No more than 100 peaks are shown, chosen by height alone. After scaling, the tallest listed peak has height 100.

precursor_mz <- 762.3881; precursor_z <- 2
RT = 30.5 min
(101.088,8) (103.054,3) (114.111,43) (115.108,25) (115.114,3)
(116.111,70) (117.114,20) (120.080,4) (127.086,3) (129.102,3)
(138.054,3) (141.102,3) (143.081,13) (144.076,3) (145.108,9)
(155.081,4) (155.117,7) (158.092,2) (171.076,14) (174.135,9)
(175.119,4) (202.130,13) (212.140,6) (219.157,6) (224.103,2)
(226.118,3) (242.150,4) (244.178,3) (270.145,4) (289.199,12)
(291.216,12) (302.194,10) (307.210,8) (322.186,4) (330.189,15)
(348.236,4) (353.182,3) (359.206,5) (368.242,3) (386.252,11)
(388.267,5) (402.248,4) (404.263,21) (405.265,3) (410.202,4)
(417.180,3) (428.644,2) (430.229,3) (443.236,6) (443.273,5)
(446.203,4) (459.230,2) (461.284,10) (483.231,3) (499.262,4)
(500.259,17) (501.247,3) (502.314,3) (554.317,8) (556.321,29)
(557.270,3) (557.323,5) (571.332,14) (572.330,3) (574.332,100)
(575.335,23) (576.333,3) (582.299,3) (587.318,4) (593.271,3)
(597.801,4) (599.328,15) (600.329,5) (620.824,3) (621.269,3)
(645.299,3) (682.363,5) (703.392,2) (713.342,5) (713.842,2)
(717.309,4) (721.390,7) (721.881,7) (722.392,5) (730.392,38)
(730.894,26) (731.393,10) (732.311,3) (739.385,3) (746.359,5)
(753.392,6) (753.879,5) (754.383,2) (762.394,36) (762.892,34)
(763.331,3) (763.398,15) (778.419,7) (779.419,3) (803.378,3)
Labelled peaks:
574.332  y4
116.111  reporter
114.111  reporter
730.392  prec-64(2+)
762.394  prec(2+)
762.892  prec(2+) isotope
556.321  y4-18
730.894  prec-64(2+) isotope
115.108  reporter
575.335  y4 isotope
404.263  y2
117.114  reporter
500.259  b4
330.189  b2
763.398  prec(2+) 2nd isotope
599.328  b5
571.332  a5
171.076  P[Oxidation]G internal
202.130  b1
143.081  P[Oxidation]G-28 internal
291.216  y1
386.252  y2-18
302.194  a2
461.284  y3
731.393  prec-64(2+) 2nd isotope
174.135  a1
145.108  whole tag
778.419  y6
753.392  prec-18(2+)
443.236  b3
557.323  y4-18 isotope
746.359  b6
682.363  b6-64
600.329  b5 isotope
443.273  y3-18
753.879  prec-17(2+)
597.801  y10(2+)
120.080  immonium F
270.145  P[Oxidation]GV internal
803.378  b7
621.269  P[Oxidation]GVM[Oxidation]GF internal
115.114  reporter
405.265  y2 isotope
417.180  P[Oxidation]GVM[Oxidation] internal
572.330  a5 isotope
739.385  b7-64
582.299  b5-17
576.333  y4 2nd isotope
483.231  b4-17
779.419  y6 isotope
754.383  prec-17(2+) isotope
Best candidate: [iTRAQ4plex]-GQP[Oxidation]GVM[Oxidation]GFP[Oxidation]GP[Oxidation]K[iTRAQ4plex]
Reliability: favoured, 75%
Not ruled out: anything else (outside chance, 25%)

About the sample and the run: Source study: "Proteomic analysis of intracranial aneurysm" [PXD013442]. The sample is from Homo sapiens. The sample: material: brain vessel tissue; groups in itraq mix: control and three intracranial aneurysm subgroups (pooled). Proteins were digested with trypsin. MS instrument: LTQ Orbitrap | fragmentation: HCD.